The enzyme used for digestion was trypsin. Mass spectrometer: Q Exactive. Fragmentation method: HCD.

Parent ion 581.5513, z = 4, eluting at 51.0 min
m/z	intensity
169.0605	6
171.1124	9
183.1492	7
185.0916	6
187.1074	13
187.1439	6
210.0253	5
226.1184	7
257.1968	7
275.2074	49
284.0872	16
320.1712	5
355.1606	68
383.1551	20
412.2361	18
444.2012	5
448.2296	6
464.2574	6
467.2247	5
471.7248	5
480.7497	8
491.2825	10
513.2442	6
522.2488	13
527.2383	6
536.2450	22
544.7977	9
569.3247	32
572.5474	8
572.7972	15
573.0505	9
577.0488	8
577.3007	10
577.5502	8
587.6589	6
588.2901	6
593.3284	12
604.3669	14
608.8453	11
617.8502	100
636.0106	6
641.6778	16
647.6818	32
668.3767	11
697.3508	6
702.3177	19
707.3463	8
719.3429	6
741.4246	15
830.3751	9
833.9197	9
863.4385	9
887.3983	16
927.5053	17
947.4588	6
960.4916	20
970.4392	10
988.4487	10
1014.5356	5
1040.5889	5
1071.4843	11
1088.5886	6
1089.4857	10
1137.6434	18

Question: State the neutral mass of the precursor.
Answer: Computed: 2322.176 Da. Method: (m/z − 1.00728) × 4.

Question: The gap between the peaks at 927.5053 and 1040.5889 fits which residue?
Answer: The match is leucine or isoleucine (L/I): gap 113.0836, residue mass 113.0841.

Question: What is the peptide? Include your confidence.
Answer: (-17.03)-QGDVYRQGTTPPIWHLTDKK, high, 99%

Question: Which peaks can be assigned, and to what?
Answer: [(169.0605, "b2"), (187.1074, "y3-NH3++"), (257.1968, "y2-H2O"), (275.2074, "y2"), (284.0872, "b3"), (320.1712, "internal YR"), (355.1606, "a4"), (383.1551, "b4"), (412.2361, "y10+++"), (444.2012, "b8++"), (448.2296, "internal YRQ"), (464.2574, "y7++"), (467.2247, "internal HLTD"), (491.2825, "y4"), (536.2450, "b10-H2O++"), (569.3247, "y9++"), (577.0488, "precursor-H2O++++"), (577.3007, "precursor-H2O++++ iso1"), (577.5502, "precursor-H2O++++ iso2"), (593.3284, "y15+++"), (604.3669, "y5"), (608.8453, "y10-H2O++"), (617.8502, "y10++"), (647.6818, "y16+++"), (668.3767, "y11++"), (702.3177, "b6"), (741.4246, "y6"), (830.3751, "b7"), (887.3983, "b8"), (927.5053, "y7"), (970.4392, "b9-H2O"), (988.4487, "b9"), (1040.5889, "y8"), (1071.4843, "b10-H2O"), (1089.4857, "b10"), (1137.6434, "y9")]

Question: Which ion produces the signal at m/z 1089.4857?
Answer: That peak, m/z 1089.4857, is b10: the first 10 residues (QGDVYRQGTT), charge 1+.

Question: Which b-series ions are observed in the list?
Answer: b2, b3, b4, b6, b7, b8, b9 and b10.